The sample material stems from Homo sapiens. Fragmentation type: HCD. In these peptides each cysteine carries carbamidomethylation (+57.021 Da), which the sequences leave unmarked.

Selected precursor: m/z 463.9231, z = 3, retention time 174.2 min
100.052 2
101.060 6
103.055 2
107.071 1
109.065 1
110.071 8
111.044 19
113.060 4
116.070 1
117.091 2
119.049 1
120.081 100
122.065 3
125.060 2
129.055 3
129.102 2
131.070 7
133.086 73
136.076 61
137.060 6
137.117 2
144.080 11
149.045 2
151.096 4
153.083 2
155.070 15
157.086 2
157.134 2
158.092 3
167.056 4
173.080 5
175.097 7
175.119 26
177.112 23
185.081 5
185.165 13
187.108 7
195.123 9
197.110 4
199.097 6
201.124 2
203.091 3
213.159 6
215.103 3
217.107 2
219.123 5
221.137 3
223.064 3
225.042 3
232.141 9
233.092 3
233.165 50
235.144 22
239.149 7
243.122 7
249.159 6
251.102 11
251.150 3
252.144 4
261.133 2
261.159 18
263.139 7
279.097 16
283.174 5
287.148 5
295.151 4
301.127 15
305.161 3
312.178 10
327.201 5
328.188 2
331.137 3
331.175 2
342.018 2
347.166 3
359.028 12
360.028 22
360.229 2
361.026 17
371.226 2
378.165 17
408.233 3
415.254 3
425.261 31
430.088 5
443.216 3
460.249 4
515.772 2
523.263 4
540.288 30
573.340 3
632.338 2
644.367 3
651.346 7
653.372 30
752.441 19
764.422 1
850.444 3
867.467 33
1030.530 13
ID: FLVYDVLDLHR
Confidence in the match: 99%
Lower-ranked matches: none
Chemical formula: C66H100N16O17; Precursor error: +1.6 ppm; Source protein: Glutathione S-transferase Mu 1 (GSTM1, P09488); Protein positions: 158-168; Precursor neutral mass: 1388.747 Da
Peak assignments: 110.071 immonium H, 120.081 immonium F, 136.076 immonium Y, 158.092 y(1)-17, 175.119 y(1), 185.165 internal LV-28, 187.108 internal DV-28, 213.159 internal LV, 215.103 internal DV, 233.165 a(2), 235.144 internal VY-28, 251.102 internal YD-28, 251.150 internal LH, 261.159 b(2), 263.139 internal VY, 279.097 internal YD, 295.151 y(2)-17, 312.178 y(2), 328.188 internal DVL, 360.229 b(3), 378.165 internal VYD, 408.233 y(3)-17, 425.261 y(3), 443.216 internal DVLD, 515.772 y(8)^2, 523.263 y(4)-17, 540.288 y(4), 653.372 y(5), 752.441 y(6), 850.444 y(7)-17, 867.467 y(7), 1030.530 y(8)